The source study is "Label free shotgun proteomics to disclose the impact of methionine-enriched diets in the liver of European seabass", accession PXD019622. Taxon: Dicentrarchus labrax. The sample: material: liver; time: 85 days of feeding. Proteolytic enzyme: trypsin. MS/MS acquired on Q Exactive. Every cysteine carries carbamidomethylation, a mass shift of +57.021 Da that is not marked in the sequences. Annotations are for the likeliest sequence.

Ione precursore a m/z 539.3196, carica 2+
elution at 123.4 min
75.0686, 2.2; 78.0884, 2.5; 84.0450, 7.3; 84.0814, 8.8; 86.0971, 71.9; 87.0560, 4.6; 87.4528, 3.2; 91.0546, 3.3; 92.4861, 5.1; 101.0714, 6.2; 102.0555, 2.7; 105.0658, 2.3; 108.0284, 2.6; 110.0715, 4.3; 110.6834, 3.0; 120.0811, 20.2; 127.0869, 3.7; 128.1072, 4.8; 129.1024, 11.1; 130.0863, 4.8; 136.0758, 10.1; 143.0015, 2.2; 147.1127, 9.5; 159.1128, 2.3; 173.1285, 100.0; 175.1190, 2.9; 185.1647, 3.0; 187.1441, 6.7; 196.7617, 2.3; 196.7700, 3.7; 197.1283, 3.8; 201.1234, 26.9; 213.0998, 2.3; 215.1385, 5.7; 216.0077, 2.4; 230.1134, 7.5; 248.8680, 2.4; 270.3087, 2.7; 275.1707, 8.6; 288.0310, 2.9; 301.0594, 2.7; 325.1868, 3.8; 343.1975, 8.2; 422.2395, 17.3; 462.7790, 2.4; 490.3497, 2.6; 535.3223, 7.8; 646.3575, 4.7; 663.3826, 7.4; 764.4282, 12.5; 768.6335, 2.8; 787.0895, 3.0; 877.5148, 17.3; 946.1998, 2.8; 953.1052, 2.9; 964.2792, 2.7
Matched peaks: 147.1127 (y1 +K), 275.1707 (y3 +GA), 422.2395 (y4 +F), 535.3223 (y5 +I), 663.3826 (y6 +Q), 764.4282 (y7 +T), 877.5148 (y8 +L), 201.1234 (b2 +SI), 129.1024 (y1-18), 130.0863 (y1-17), 646.3575 (y6-17), 173.1285 (a2), 187.1441 (int LT-28), 197.1283 (int LT-18), 215.1385 (int LT), 230.1134 (int TQ), 325.1868 (int LTQ-18), 343.1975 (int LTQ), 84.0450 (immonium Q-17), 84.0814 (immonium K-17), 86.0971 (immonium L/I), 101.0714 (immonium Q), 120.0811 (immonium F)
Top candidate: SILTQIFGAK
P(correct): 99%
Modified residues: none; Calculated mass: 1076.6230 Da; Intensity explained: 78%; Bonds covered: 7 of 9; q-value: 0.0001; Protein match: Kinase D-interacting substrate 220a (kidins220a, A0A8P4K928); Location: 425-434; Protein's organism: Dicentrarchus labrax; Residues whose order the peaks leave open: S1-I2, G8-A9